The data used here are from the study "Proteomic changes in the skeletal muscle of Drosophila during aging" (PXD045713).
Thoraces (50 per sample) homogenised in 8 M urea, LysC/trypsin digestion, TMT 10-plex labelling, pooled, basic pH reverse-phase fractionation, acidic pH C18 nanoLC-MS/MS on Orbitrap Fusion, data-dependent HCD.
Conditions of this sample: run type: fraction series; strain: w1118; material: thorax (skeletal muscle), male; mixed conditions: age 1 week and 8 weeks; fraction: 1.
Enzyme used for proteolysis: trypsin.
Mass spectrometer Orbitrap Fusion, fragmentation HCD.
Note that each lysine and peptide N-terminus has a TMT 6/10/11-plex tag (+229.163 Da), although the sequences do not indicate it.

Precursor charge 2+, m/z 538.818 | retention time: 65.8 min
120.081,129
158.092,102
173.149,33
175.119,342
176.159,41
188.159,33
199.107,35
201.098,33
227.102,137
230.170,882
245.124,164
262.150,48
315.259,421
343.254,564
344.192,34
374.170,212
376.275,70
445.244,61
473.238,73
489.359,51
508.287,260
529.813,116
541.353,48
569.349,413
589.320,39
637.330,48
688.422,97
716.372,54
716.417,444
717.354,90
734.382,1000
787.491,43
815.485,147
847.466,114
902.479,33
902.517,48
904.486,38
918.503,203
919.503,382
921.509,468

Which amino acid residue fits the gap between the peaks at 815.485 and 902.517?
Delta = 87.032; match: serine (S) (residue mass 87.032).

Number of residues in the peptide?
7 residues in total.

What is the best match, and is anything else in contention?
{"LPEFVSR": 0.99}

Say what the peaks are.
m/z 120.081: F immonium
m/z 158.092: y1-NH3
m/z 175.119: y1
m/z 199.107: int PE-CO
m/z 227.102: int PE
m/z 230.170: tag ion
m/z 245.124: y2-NH3
m/z 262.150: y2
m/z 315.259: a1
m/z 343.254: b1
m/z 344.192: y3-NH3
m/z 374.170: int PEF
m/z 473.238: int PEFV
m/z 508.287: y4
m/z 529.813: precursor-H2O++
m/z 541.353: a3
m/z 569.349: b3
m/z 637.330: y5
m/z 688.422: a4
m/z 716.372: y6-H2O
m/z 716.417: b4
m/z 717.354: y6-NH3
m/z 734.382: y6
m/z 787.491: a5
m/z 815.485: b5
m/z 902.517: b6

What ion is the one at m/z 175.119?
Ion: y1. m/z: 175.119. Corresponds to the last residue (R), charge 1+.